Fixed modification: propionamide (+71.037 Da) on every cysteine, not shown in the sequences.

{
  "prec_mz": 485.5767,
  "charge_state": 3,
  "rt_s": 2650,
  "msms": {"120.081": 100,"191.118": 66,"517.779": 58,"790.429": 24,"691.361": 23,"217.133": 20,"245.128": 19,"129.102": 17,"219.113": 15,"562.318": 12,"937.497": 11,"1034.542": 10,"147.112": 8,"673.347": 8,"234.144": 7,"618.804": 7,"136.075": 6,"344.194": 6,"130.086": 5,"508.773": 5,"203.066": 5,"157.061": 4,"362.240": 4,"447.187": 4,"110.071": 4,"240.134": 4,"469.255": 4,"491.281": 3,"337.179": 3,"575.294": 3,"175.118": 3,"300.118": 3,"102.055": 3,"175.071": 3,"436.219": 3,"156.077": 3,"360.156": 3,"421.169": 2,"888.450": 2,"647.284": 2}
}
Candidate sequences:
- AFSDPFVEAEKSK: 0.99
Chemical formula: C66H99N15O22
Monoisotopic mass: 1453.7089 Da
Precursor mass error: -0.4 ppm
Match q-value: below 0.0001
From protein: Heat shock 70 kDa protein 4 (HSPA4, E1BBY7)
Annotated peaks: {"imm E": 102.055, "imm F": 120.081, "y1-18": 129.102, "y1-17": 130.086, "y1": 147.112, "int SD-28": 175.071, "a2": 191.118, "int SD": 203.066, "int PF-28": 217.133, "b2": 219.113, "y2": 234.144, "int PF": 245.128, "int SDP": 300.118, "y6-18(2+)": 337.179, "int PFV": 344.194, "int DPF": 360.156, "y3": 362.240, "b4": 421.169, "int FSDP": 447.187, "y8(2+)": 469.255, "y4": 491.281, "y9-18(2+)": 508.773, "y9(2+)": 517.779, "y5": 562.318, "y10(2+)": 575.294, "y11(2+)": 618.804, "b6-18": 647.284, "y6-18": 673.347, "y6": 691.361, "y7": 790.429, "y8": 937.497, "y9": 1034.542}

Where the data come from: The sample was prepared from Bos taurus. Sample details: strain: German Holstein; material: kidney cortex and medulla; medium: total mixed ration, 15% crude protein. Peptides were generated by digestion with trypsin. These spectra were measured on Q Exactive HF.